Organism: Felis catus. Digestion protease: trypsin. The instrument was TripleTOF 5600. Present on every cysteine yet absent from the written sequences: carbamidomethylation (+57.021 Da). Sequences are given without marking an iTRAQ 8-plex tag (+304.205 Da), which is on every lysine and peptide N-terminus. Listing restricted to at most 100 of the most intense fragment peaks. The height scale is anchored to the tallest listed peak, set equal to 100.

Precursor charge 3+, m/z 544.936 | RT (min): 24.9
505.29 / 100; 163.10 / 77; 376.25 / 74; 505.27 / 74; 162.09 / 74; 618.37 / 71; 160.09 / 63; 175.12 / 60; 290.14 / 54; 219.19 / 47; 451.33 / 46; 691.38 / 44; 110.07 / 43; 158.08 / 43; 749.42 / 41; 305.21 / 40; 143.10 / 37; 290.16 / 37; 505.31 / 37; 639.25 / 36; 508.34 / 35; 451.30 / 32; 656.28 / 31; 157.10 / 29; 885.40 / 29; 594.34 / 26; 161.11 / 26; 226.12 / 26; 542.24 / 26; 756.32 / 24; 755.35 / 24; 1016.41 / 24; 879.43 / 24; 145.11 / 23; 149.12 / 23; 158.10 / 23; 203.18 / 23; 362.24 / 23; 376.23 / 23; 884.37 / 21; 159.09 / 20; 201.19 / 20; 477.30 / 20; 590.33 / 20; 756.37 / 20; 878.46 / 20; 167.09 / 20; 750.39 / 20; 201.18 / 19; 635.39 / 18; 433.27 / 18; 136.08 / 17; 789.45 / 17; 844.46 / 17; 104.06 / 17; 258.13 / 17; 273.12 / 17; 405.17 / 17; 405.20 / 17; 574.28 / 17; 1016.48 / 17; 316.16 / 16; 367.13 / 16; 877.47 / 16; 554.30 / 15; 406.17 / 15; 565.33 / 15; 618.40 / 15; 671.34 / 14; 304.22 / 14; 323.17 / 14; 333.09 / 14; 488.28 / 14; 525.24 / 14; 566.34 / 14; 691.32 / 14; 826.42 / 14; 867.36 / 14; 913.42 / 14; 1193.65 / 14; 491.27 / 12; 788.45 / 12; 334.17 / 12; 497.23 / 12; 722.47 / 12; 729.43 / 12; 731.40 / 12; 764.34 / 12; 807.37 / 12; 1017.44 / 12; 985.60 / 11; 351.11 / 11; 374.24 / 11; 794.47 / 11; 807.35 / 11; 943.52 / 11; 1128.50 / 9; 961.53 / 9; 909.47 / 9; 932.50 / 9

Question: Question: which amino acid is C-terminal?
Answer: Arginine, written R.

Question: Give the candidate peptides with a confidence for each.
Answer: AELMEVNHDDR (confidence 99%)

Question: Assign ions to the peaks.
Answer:
m/z 104.06: Imm-M
m/z 110.07: Imm-H
m/z 158.10: y1-17
m/z 175.12: y1
m/z 290.14: y2
m/z 305.21: intact tag
m/z 376.25: b1
m/z 405.17: y3
m/z 477.30: a2
m/z 505.29: b2
m/z 542.24: y4
m/z 618.37: b3
m/z 639.25: y5-17
m/z 656.28: y5
m/z 731.40: b4-18
m/z 749.42: b4
m/z 755.35: y6
m/z 867.36: y7-17
m/z 878.46: b5
m/z 884.37: y7
m/z 1128.50: y9

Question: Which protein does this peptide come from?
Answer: Ankyrin repeat domain-containing protein (ANKRD13A, A0ABI7ZR89), residues 185 to 195.

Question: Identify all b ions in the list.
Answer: b1, b2, b3, b4 and b5.

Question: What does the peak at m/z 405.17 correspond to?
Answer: The ion y3 accounts for m/z 405.17: the last 3 residues (DDR), charge 1+.

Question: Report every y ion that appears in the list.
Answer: y1, y2, y3, y4, y5, y6, y7 and y9.